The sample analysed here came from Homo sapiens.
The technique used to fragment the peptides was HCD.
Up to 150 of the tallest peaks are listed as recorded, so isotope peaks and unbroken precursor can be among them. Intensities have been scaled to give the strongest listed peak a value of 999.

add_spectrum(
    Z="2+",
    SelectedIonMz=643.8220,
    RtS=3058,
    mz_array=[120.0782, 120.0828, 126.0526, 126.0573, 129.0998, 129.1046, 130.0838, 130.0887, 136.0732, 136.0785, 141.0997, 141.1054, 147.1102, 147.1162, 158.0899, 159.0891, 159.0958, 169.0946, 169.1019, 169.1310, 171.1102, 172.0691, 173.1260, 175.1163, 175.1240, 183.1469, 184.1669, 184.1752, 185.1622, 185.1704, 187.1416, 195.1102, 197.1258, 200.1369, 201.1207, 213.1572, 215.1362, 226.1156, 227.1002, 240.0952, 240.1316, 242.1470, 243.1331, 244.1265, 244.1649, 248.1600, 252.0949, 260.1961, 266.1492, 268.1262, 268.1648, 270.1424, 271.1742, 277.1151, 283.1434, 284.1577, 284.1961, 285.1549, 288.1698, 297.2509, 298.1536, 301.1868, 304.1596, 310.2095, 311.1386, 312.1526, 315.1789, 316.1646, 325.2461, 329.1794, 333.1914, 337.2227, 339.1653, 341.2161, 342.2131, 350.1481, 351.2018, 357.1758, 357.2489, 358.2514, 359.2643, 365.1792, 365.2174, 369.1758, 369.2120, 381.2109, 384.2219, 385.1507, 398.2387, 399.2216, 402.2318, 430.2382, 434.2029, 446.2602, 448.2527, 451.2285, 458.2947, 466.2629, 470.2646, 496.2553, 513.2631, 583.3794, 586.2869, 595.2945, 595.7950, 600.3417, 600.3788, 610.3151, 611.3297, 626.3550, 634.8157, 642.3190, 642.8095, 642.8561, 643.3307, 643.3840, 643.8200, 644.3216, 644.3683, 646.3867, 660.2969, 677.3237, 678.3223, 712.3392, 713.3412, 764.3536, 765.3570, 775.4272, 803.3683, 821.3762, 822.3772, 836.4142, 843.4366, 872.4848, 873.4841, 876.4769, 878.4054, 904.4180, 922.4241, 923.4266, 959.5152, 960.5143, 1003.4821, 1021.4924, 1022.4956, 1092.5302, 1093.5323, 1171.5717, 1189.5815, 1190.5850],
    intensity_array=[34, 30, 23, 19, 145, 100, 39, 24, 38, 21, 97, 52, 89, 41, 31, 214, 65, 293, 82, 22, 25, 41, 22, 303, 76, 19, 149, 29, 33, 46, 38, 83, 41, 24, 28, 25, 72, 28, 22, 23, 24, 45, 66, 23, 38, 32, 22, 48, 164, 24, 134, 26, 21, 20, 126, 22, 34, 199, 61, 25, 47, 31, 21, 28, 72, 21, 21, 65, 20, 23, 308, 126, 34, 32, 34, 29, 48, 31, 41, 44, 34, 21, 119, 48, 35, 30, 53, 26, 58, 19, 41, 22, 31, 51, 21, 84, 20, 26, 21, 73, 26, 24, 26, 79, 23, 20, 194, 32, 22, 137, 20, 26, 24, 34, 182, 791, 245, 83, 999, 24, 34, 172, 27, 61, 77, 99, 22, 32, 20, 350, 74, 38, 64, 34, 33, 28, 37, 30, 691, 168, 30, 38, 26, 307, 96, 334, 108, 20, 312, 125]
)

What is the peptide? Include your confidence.
PPAVTGSPEFER, probability 0.99

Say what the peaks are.
- 175.12: y1
- 304.16: y2
- 451.23: y3
- 677.32: y5
- 764.35: y6
- 821.38: y7
- 922.42: y8
- 1021.49: y9
- 1092.53: y10
- 1189.58: y11
- 595.29: y11^2
- 195.11: b2
- 266.15: b3
- 365.22: b4
- 466.26: b5
- 610.32: b7
- 836.41: b9
- 158.09: y1-NH3
- 434.20: y3-NH3
- 660.30: y5-NH3
- 803.37: y7-H2O
- 904.42: y8-H2O
- 1003.48: y9-H2O
- 1171.57: y11-H2O
- 586.29: y11-H2O^2
- 448.25: b5-H2O
- 337.22: a4
- 634.82: p-H2O^2
- 643.82: p^2
- 173.13: int VT-CO
- 201.12: int VT
- 227.10: int PE
- 268.16: int PAV
- 277.12: int EF
- 329.18: int AVTG
- 369.21: int PAVT
- 513.26: int PAVTGS
- 120.08: Imm-F
- 595.80: y11^2 isotope
- 644.32: p^2 isotope
- 678.32: y5 isotope
- 765.36: y6 isotope
- 822.38: y7 isotope
- 923.43: y8 isotope
- 1022.50: y9 isotope
- 1093.53: y10 isotope
- 1190.59: y11 isotope

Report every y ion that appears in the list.
y1, y2, y3, y5, y6, y7, y8, y9, y10 and y11.

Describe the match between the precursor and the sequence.
Referenced to the computed m/z of 643.8224, the error is -0.6 ppm.

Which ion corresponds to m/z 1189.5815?
Identity of m/z 1189.5815: y11 - the last 11 residues (PAVTGSPEFER), charge 1+.

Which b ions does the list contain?
b2, b3, b4, b5, b7 and b9.